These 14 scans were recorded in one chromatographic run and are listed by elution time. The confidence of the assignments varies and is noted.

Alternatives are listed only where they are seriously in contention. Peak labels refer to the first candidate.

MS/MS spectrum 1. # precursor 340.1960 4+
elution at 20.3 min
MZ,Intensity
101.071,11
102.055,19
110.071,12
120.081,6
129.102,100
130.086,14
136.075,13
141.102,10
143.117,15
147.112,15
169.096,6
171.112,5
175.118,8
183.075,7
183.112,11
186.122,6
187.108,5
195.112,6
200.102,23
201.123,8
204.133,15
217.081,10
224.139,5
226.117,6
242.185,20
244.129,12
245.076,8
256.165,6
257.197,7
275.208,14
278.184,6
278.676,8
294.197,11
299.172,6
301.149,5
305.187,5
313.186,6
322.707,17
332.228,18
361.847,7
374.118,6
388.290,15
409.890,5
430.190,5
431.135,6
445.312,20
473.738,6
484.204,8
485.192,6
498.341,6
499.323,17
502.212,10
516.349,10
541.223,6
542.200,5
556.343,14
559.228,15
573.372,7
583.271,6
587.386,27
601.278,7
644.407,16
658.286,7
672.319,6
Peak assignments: 101.071 -> imm. Q | 102.055 -> imm. E | 129.102 -> y1-H2O | 130.086 -> y1-NH3 | 141.102 -> b2-H2O(2+) | 143.117 -> a1 | 147.112 -> y1 | 171.112 -> b1 | 257.197 -> y2-H2O | 275.208 -> y2 | 294.197 -> y5(2+) | 299.172 -> int(VAQ) | 313.186 -> int(AQL) | 374.118 -> int(DEE) | 388.290 -> y3 | 498.341 -> y4-H2O | 499.323 -> y4-NH3 | 502.212 -> int(KDEE) | 516.349 -> y4 | 587.386 -> y5 | 672.319 -> b5
Leading candidate: [Carbamidomethyl]-LKDEEVAQLKK
Reliability: outside chance, 25%
Not ruled out: LKD[Carbamidomethyl]EEVAQLKK (outside chance, 15%); LKDE[Carbamidomethyl]EVAQLKK (outside chance, 15%); LKDEE[Carbamidomethyl]VAQLKK (outside chance, 15%)
The site of the modification is ambiguous.

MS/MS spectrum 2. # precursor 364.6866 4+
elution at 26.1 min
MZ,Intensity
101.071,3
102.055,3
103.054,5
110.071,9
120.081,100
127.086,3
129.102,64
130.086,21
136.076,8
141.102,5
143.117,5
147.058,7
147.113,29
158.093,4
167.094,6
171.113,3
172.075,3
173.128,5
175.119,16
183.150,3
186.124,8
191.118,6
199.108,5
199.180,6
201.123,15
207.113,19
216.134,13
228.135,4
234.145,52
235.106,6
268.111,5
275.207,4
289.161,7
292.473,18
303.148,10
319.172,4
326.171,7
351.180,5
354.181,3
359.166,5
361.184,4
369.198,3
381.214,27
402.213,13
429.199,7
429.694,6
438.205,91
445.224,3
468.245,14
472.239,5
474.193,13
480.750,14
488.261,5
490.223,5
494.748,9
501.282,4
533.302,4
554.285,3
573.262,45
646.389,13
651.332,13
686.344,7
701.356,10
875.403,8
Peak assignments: 120.081 -> imm. F | 129.102 -> y1-H2O | 130.086 -> y1-NH3 | 147.058 -> a1 | 147.113 -> y1 | 173.128 -> int(LS-CO) | 201.123 -> int(LS) | 207.113 -> int(SF-CO) | 216.134 -> y2-H2O | 234.145 -> y2 | 235.106 -> int(SF) | 292.473 -> b7(3+) | 303.148 -> b2 | 359.166 -> int(DRS) | 381.214 -> y3 | 402.213 -> b3 | 429.199 -> b7-H2O(2+) | 429.694 -> b7-NH3(2+) | 438.205 -> b7(2+) | 468.245 -> y4 | 474.193 -> int(DRSD) | 494.748 -> b8(2+) | 875.403 -> b7
Leading candidate: [Carbamyl]-MKVDRSDLSFSK
Reliability: probable, 85%
Not ruled out: none in contention
Modified residues: carbamylation on the N-terminus | Backbone bonds with an ion: 7 of 11

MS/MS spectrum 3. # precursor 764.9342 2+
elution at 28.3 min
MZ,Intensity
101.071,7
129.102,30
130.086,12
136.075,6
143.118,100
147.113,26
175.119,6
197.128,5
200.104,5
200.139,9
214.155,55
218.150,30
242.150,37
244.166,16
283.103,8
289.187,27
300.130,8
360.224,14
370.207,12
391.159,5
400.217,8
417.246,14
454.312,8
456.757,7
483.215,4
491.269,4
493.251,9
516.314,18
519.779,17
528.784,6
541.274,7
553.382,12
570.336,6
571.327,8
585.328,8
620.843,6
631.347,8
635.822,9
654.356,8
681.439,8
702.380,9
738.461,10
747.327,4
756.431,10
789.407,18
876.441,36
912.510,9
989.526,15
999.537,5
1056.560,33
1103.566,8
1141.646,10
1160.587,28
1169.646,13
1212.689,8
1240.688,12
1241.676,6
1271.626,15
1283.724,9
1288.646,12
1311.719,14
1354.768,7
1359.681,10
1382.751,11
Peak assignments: none
Leading candidate: unidentified

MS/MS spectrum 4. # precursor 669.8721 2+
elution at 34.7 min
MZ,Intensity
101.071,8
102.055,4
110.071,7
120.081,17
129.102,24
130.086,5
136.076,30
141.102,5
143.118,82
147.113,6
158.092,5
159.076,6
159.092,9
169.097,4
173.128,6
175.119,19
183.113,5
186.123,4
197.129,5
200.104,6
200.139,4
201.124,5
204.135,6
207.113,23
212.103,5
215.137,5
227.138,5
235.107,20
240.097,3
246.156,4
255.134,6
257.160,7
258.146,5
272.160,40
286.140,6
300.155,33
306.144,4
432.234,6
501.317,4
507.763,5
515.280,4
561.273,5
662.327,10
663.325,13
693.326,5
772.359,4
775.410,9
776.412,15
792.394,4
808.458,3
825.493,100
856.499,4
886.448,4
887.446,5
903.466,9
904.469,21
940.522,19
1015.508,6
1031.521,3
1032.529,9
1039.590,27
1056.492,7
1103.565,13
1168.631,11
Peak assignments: 101.071 -> imm. Q | 102.055 -> imm. E | 143.118 -> a1 | 158.092 -> y1-NH3 | 175.119 -> y1 | 212.103 -> int(PN) | 257.160 -> y2-NH3 | 272.160 -> a2 | 300.155 -> b2 | 501.317 -> y4 | 825.493 -> y7 | 940.522 -> y8 | 1039.590 -> y9 | 1168.631 -> y10
Leading candidate: [Carbamidomethyl]-LEVDPNIQVVR
Reliability: favoured, 80%
Not ruled out: none in contention

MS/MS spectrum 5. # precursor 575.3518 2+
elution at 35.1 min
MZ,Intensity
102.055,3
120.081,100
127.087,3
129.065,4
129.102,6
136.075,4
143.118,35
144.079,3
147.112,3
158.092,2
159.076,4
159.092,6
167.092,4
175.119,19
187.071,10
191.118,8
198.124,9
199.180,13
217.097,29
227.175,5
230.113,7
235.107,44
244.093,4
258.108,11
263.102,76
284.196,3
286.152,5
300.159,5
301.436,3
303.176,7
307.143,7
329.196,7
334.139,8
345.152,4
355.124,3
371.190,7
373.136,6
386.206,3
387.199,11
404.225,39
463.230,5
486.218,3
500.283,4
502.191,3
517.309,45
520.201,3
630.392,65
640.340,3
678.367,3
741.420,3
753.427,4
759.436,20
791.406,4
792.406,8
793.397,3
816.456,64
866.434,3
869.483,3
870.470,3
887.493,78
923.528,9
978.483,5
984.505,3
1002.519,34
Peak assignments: 129.102 -> y1-H2O | 147.112 -> y1 | 199.180 -> a2 | 227.175 -> b2 | 284.196 -> b3 | 640.340 -> y5 | 753.427 -> y6 | 923.528 -> y8
Leading candidate: ILGLLDAH[Carbamidomethyl]LK
Reliability: outside chance, 25%
Not ruled out: ILGLLD[Carbamidomethyl]AHLK (outside chance, 10%)
The site of the modification is ambiguous.

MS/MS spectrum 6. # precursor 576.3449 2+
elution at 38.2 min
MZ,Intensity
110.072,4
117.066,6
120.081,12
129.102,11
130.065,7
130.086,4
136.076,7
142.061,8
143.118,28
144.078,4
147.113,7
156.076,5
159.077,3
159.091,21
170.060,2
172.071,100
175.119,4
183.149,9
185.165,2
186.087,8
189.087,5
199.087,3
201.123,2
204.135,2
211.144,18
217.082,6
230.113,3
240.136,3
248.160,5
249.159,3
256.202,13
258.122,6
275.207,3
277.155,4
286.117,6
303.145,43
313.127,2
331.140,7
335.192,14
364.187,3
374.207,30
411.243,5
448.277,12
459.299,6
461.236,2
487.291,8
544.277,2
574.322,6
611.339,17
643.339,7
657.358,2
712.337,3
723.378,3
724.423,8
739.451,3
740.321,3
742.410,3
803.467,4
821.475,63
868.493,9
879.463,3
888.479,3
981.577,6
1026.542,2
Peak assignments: 120.081 -> imm. F | 129.102 -> y1-H2O | 130.086 -> y1-NH3 | 143.118 -> a1 | 147.113 -> y1 | 256.202 -> a2 | 275.207 -> y2 | 739.451 -> y6 | 868.493 -> y7 | 981.577 -> y8
Leading candidate: [Carbamidomethyl]-ILEFFGLKK
Reliability: uncertain, 40%
Not ruled out: none in contention

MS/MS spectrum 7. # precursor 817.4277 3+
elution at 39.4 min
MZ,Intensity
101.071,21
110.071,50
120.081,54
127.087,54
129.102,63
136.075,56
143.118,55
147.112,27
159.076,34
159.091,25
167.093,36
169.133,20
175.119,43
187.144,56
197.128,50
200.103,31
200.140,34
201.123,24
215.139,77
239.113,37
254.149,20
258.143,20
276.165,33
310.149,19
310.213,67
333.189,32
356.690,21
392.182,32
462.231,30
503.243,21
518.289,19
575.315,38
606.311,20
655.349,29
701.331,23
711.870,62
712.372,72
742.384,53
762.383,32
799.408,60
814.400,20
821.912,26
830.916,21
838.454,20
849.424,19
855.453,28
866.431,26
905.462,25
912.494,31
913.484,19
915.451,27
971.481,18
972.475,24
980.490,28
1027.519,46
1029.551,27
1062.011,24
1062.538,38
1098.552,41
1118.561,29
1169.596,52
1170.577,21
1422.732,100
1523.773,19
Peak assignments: 110.071 -> imm. H | 136.075 -> imm. Y | 175.119 -> y1 | 187.144 -> a2 | 197.128 -> b2-H2O | 201.123 -> int(LS) | 215.139 -> b2 | 239.113 -> int(HT) | 254.149 -> int(PGV) | 276.165 -> y2 | 310.149 -> int(AHT) | 310.213 -> b3-H2O | 356.690 -> y5(2+) | 392.182 -> int(LYD) | 462.231 -> y3 | 575.315 -> y4 | 606.311 -> b5 | 711.870 -> y13(2+) | 712.372 -> y5 | 762.383 -> y14(2+) | 799.408 -> y6 | 821.912 -> y15-H2O(2+) | 830.916 -> y15(2+) | 866.431 -> y16(2+) | 912.494 -> y7 | 971.481 -> y18-H2O(2+) | 980.490 -> y18(2+) | 1027.519 -> y8 | 1062.011 -> y19(2+) | 1098.552 -> y9 | 1118.561 -> y20(2+) | 1169.596 -> y10 | 1422.732 -> y13 | 1523.773 -> y14
Leading candidate: LTLYDIAHTPGVAADLSHIE[Carbamidomethyl]TR
Reliability: uncertain, 50%
Not ruled out: LTLYDIAHTPGVAADLSH[Carbamidomethyl]IETR (outside chance, 20%); LTLYDIAHTPGVAAD[Carbamidomethyl]LSHIETR (outside chance, 5%)
The site of the modification is ambiguous.

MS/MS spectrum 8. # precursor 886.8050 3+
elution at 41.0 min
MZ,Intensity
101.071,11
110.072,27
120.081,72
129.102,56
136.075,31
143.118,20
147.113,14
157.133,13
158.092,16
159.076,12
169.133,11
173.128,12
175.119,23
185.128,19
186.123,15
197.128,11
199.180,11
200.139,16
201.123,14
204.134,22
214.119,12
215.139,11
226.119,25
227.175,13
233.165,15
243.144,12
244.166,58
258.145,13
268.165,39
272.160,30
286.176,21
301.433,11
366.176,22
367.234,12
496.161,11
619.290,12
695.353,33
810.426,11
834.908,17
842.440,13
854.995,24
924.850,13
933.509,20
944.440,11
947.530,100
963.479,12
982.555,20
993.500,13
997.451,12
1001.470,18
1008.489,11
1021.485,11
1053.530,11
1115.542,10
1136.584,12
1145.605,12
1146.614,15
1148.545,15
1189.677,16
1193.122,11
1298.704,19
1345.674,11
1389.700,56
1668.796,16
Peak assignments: 101.071 -> imm. Q | 110.072 -> imm. H | 120.081 -> imm. F | 136.075 -> imm. Y | 158.092 -> y1-NH3 | 175.119 -> y1 | 201.123 -> a2 | 366.176 -> b3 | 947.530 -> y8 | 1008.489 -> b9-H2O | 1146.614 -> y20(2+) | 1189.677 -> y10
Leading candidate: DIHQGFQSLLTEVNKPGTQYLLR with an M+1 precursor
Reliability: uncertain, 60%
Not ruled out: none in contention

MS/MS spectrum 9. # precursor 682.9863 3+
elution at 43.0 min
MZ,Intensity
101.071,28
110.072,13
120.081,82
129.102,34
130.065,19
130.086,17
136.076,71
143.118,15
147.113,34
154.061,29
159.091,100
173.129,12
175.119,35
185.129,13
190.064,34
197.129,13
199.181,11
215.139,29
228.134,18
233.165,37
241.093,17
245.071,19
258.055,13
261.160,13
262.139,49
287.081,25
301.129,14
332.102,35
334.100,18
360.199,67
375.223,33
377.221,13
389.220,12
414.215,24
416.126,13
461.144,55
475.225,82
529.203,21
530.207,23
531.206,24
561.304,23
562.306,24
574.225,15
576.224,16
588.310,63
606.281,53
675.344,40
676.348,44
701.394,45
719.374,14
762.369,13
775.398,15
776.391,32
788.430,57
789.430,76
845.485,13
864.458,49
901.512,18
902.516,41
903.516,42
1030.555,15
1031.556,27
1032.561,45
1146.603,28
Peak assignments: 101.071 -> imm. Q | 120.081 -> imm. F | 136.076 -> imm. Y | 159.091 -> imm. W | 175.119 -> y1 | 233.165 -> a2 | 261.160 -> b2 | 360.199 -> y3 | 389.220 -> b3 | 475.225 -> y4 | 588.310 -> y5 | 701.394 -> y6 | 864.458 -> y7
Leading candidate: FIQYDDNTWYLIN[Deamidated]GQR
Reliability: secure, 99%
Not ruled out: none in contention
Modified residues: deamidation on N13 | Backbone bonds with an ion: 8 of 15

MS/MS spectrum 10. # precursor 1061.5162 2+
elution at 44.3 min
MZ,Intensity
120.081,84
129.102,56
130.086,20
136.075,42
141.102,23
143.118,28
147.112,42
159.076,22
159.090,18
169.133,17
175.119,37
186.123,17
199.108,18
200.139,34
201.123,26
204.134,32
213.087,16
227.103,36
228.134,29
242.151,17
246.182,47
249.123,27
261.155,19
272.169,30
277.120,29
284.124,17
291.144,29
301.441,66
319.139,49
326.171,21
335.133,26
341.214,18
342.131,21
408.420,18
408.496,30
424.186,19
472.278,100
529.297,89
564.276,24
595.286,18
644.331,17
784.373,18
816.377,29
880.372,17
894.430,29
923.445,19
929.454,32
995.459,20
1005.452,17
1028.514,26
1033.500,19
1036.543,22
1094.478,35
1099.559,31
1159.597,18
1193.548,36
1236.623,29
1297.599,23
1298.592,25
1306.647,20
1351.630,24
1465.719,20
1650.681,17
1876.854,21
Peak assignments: 120.081 -> imm. F | 129.102 -> y1-H2O | 130.086 -> y1-NH3 | 147.112 -> y1 | 246.182 -> y2 | 249.123 -> a2 | 277.120 -> b2 | 424.186 -> b3 | 529.297 -> y4 | 644.331 -> y5 | 816.377 -> y7 | 923.445 -> y16(2+) | 929.454 -> y8 | 1005.452 -> b8-H2O | 1028.514 -> y9 | 1094.478 -> b9 | 1099.559 -> y10 | 1193.548 -> b10 | 1236.623 -> y11 | 1306.647 -> b11 | 1351.630 -> y12 | 1876.854 -> b16
Leading candidate: EFFSLFDHAVLGDDPE[Carbamidomethyl]VK
Reliability: outside chance, 20%
Not ruled out: EFFSLFDHAVLGDD[Carbamidomethyl]PEVK (outside chance, 15%)
The site of the modification is ambiguous.

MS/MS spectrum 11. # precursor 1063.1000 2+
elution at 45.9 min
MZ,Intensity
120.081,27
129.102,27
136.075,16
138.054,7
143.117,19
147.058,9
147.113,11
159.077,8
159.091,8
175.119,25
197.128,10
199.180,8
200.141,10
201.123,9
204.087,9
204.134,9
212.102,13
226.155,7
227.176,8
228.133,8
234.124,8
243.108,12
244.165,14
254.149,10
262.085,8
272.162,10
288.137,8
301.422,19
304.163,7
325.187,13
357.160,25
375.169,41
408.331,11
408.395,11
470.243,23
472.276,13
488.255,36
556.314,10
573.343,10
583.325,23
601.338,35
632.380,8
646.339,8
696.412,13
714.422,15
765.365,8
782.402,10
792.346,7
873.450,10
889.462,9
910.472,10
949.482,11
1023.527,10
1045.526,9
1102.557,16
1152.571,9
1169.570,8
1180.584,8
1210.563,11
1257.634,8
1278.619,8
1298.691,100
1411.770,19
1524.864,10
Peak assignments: none
Leading candidate: unknown

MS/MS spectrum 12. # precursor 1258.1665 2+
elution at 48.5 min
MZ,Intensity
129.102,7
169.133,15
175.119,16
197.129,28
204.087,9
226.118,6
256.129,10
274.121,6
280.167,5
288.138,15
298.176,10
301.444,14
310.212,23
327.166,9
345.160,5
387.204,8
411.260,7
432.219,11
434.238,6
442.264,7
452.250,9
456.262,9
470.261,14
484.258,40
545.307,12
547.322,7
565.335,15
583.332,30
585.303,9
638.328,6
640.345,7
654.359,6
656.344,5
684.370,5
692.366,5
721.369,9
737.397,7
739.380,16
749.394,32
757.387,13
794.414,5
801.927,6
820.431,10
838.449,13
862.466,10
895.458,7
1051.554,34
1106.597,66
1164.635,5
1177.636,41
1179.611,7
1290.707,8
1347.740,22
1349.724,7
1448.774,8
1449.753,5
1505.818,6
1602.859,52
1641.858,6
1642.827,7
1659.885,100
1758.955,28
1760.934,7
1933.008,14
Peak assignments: none
Leading candidate: none found

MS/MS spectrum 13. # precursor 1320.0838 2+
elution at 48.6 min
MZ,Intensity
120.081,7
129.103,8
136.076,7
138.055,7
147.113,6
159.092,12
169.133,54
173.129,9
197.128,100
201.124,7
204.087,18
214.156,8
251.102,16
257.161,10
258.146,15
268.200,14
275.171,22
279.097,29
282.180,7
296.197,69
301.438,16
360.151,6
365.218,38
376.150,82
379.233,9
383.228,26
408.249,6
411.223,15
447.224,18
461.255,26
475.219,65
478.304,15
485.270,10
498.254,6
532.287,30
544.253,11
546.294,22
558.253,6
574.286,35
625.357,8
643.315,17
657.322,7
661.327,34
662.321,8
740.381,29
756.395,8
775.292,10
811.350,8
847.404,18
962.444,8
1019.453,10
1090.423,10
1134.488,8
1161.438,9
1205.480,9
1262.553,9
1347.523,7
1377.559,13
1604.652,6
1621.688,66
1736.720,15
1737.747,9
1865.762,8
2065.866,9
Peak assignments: 120.081 -> imm. F | 129.103 -> y1-H2O | 136.076 -> imm. Y | 147.113 -> y1 | 159.092 -> imm. W | 169.133 -> int(PV-CO) | 173.129 -> int(SI-CO) | 197.128 -> int(PV) | 201.124 -> int(SI) | 251.102 -> a2 | 257.161 -> y2-H2O | 258.146 -> y2-NH3 | 275.171 -> y2 | 279.097 -> b2 | 296.197 -> int(PVV) | 376.150 -> b3 | 383.228 -> int(PVVS) | 447.224 -> a4 | 461.255 -> y3 | 475.219 -> b4 | 532.287 -> y4 | 546.294 -> a5 | 574.286 -> b5 | 625.357 -> int(PVVSIE) | 643.315 -> b6-H2O | 661.327 -> b6 | 756.395 -> b7-H2O | 775.292 -> int(PFDQDD[Carbamidomethyl]) | 811.350 -> y12(2+) | 847.404 -> y6 | 1019.453 -> y7 | 1134.488 -> y8 | 1262.553 -> y9 | 1377.559 -> y10 | 1604.652 -> y12-NH3 | 1621.688 -> y12 | 1736.720 -> y13 | 1865.762 -> y14 | 2065.866 -> y16
Leading candidate: DYPVVSIEDPFDQDD[Carbamidomethyl]WEAWQK
Reliability: uncertain, 45%
Not ruled out: DYPVVSIEDPFDQD[Carbamidomethyl]DWEAWQK (outside chance, 30%)
The site of the modification is ambiguous.

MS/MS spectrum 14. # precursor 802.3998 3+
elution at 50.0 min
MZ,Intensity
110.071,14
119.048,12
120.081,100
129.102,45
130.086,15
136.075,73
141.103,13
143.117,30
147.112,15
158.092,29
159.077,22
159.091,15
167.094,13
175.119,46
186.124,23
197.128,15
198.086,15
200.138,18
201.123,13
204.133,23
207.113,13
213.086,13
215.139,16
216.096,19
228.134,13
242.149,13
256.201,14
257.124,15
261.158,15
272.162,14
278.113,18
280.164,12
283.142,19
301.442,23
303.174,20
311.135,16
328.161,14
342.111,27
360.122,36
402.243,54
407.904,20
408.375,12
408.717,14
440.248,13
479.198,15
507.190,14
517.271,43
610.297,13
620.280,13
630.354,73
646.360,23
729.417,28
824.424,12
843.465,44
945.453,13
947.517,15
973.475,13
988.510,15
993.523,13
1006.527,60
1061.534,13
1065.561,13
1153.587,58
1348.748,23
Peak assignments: 120.081 -> imm. F | 136.075 -> imm. Y | 158.092 -> y1-NH3 | 175.119 -> y1 | 197.128 -> int(TL-H2O) | 198.086 -> int(NT-H2O) | 200.138 -> int(LN-CO) | 213.086 -> b2-H2O | 215.139 -> int(TL) | 216.096 -> int(NT) | 228.134 -> int(LN) | 261.158 -> int(FL) | 278.113 -> int(YN) | 283.142 -> int(FY-CO) | 303.174 -> y2 | 311.135 -> int(FY) | 360.122 -> b3-H2O | 402.243 -> y3 | 507.190 -> b4-H2O | 517.271 -> y4 | 620.280 -> b5-H2O | 630.354 -> y5 | 729.417 -> y6 | 843.465 -> y7 | 988.510 -> y8-H2O | 1006.527 -> y8 | 1153.587 -> y9
Leading candidate: ETM[Oxidation]FLDGLNTLFYNVLDVQR with an M+1 precursor
Reliability: probable, 90%
Not ruled out: none in contention
Modified residues: oxidation on M3 | Backbone bonds with an ion: 9 of 19

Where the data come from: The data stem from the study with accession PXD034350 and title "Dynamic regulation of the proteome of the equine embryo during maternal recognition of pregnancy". The sample is from Equus caballus. Sample conditions: material: embryo (conceptus). Cleaved with trypsin. Peptides were fragmented with HCD and the spectra were recorded on Q Exactive HF.